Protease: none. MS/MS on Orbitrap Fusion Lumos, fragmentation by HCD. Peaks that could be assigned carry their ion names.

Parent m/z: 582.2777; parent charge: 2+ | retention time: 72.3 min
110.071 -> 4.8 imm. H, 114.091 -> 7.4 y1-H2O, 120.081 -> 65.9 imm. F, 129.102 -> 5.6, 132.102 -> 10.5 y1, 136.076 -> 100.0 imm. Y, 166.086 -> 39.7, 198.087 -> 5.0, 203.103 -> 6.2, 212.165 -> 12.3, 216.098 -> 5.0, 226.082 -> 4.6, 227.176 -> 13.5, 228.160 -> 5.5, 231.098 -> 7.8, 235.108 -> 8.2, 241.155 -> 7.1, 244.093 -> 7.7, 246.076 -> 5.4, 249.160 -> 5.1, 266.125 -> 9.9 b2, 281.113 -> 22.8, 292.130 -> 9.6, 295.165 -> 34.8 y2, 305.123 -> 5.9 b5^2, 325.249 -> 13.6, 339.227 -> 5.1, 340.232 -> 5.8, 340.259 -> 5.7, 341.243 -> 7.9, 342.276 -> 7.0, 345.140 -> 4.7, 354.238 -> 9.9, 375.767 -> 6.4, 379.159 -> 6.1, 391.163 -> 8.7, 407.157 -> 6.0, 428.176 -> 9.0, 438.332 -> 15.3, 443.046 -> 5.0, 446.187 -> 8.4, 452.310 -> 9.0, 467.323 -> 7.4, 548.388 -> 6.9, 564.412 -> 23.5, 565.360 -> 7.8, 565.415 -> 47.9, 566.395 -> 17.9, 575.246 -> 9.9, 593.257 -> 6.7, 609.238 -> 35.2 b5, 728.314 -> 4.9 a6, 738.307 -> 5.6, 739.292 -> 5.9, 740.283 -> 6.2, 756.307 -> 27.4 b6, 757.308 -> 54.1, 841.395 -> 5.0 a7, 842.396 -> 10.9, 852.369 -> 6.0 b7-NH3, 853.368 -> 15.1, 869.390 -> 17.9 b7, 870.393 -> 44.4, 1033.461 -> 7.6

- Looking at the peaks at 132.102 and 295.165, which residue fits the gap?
  It works out to 163.063, which fits tyrosine (Y) (residue mass 163.063).

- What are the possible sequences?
  HQDNNFLYL, probability 0.98

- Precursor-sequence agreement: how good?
  The error is +0.1 ppm, given a calculated m/z of 582.2776.

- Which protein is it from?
  Xaa-Pro aminopeptidase 3 (XPNPEP3, Q9NQH7), residues 116 to 124.

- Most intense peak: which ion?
  What appears at m/z 136.076 is imm. Y, namely the immonium ion of tyrosine.

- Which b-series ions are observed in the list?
  b2, b5, b6 and b7.